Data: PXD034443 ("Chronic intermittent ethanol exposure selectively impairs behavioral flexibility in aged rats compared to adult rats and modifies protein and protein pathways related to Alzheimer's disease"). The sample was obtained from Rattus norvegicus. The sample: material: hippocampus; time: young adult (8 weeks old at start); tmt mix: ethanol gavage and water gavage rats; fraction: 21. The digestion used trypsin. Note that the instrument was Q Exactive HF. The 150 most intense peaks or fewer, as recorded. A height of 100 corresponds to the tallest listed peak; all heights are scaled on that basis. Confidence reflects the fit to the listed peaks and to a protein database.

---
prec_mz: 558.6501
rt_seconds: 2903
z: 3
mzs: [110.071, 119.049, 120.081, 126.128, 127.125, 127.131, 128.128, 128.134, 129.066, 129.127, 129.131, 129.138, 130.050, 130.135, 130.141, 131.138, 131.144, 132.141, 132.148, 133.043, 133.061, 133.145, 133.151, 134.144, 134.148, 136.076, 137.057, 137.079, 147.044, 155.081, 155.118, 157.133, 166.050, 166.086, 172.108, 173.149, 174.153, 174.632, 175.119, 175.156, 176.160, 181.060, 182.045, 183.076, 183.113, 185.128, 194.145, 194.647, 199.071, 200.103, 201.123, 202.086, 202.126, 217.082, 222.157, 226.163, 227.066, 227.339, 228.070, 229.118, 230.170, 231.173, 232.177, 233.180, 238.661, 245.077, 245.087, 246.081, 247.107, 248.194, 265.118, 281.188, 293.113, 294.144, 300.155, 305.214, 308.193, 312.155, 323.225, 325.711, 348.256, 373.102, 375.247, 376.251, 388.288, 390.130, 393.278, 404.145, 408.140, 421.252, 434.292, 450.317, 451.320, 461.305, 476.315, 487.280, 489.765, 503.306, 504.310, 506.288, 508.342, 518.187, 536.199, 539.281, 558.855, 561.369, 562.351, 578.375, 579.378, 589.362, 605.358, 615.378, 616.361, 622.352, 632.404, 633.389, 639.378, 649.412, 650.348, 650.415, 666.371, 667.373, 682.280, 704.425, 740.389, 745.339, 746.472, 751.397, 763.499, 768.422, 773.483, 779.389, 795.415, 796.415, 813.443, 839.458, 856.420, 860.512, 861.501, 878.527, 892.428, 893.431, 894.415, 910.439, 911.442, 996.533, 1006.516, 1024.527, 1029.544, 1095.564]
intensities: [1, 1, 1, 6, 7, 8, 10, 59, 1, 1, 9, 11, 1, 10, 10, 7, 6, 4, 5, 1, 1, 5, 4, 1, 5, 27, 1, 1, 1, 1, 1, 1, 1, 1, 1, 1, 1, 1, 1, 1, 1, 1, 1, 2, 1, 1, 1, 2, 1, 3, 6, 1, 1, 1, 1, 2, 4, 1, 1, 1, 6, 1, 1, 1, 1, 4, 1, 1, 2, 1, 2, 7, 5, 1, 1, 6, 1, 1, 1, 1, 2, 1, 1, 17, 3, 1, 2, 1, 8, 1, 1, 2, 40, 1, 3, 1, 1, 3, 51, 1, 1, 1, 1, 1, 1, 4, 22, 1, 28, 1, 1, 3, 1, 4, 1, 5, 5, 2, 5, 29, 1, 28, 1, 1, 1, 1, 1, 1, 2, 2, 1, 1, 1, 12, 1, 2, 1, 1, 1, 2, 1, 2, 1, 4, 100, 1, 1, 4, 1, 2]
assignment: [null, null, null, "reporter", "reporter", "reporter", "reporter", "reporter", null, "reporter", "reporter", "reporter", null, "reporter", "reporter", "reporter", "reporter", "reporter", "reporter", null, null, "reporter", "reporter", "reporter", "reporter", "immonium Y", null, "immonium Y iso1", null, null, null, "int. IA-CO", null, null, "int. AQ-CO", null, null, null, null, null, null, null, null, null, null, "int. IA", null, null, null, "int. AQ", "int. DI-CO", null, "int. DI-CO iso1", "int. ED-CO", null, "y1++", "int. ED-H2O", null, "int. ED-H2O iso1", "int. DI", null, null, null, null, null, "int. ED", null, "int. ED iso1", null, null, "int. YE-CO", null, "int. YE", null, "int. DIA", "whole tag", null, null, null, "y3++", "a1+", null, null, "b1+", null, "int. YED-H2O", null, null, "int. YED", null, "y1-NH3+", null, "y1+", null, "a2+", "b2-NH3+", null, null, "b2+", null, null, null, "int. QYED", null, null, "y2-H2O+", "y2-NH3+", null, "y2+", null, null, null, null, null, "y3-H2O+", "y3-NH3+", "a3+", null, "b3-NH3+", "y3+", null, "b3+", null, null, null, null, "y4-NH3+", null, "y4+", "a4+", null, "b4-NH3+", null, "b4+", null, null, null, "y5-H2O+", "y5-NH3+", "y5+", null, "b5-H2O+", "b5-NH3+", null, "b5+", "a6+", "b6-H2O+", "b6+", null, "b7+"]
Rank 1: (+304.21)-AQYEDIAQK(+304.21) (confidence 0.99)
Chemical formula: C62[13C]14H122N14[15N]4O23; Share of listed intensity explained: 90%; Cleavages seen: 8 of 8; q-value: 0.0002; Source protein: Keratin, type II cytoskeletal 1 (KRT1, P04264); Position in protein: 356-364; Observed mass: 1672.928 Da; Residues the ladder does not order: none